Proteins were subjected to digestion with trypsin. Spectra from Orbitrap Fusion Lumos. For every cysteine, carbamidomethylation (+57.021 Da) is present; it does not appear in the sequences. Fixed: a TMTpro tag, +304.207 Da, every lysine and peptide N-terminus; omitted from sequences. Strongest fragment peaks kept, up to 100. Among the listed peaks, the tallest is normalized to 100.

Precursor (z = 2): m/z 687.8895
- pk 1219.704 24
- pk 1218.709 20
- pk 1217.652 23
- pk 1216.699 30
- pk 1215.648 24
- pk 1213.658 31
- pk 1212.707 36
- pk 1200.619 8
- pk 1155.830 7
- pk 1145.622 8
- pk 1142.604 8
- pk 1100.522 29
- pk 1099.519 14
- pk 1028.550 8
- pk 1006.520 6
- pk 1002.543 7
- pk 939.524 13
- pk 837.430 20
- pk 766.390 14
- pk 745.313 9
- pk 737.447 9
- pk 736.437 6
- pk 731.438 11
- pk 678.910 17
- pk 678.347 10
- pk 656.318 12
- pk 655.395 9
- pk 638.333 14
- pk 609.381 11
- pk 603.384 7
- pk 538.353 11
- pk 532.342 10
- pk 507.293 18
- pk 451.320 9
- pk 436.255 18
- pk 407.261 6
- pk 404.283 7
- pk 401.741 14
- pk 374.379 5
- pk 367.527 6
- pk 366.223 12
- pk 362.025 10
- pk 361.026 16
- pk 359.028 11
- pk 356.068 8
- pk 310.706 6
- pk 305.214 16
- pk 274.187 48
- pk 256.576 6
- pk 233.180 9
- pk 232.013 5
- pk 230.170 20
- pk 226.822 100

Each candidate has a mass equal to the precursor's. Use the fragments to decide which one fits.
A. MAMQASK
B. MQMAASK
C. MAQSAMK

Best fit: A

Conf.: 99%
Peak labels: 837.43 = b5; 436.26 = b1; 507.29 = b2; 305.21 = intact tag; 766.39 = b4; 638.33 = b3; 939.52 = y6; 538.35 = y2; 451.32 = y1; 737.45 = y4